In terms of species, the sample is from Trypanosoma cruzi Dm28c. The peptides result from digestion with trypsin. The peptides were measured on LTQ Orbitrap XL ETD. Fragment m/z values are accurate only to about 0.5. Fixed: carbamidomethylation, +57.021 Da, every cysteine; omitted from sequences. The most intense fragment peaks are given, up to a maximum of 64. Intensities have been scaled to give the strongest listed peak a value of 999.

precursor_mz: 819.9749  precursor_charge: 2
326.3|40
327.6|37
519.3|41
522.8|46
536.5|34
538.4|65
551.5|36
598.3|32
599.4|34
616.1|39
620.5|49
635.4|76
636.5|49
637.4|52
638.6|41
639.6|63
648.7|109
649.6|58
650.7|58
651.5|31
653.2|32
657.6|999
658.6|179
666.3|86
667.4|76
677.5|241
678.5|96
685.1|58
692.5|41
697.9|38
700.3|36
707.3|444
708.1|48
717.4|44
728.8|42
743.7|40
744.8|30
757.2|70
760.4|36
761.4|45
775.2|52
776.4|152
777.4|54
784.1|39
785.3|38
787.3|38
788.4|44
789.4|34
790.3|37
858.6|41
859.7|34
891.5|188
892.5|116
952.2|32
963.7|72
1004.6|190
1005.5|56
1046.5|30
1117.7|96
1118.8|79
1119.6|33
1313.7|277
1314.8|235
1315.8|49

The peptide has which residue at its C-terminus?
Arginine, i.e. R.

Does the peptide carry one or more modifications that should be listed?
No, none.

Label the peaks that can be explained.
y4 = 519.3; y5 = 620.5; y6 = 677.5; y7 = 776.4; y8 = 891.5; y9 = 1004.6; y10 = 1117.7; y12 = 1313.7; y12^2 = 657.6; y13^2 = 707.3; b3 = 326.3; b6 = 635.4; y12-H2O^2 = 648.7; y6 13C = 678.5; y7 13C = 777.4; y8 13C = 892.5; y9 13C = 1005.5; y10 13C = 1118.8; y12 13C = 1314.8

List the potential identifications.
LIVPVILDVGTNTER (99%)

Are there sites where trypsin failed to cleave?
No site was missed.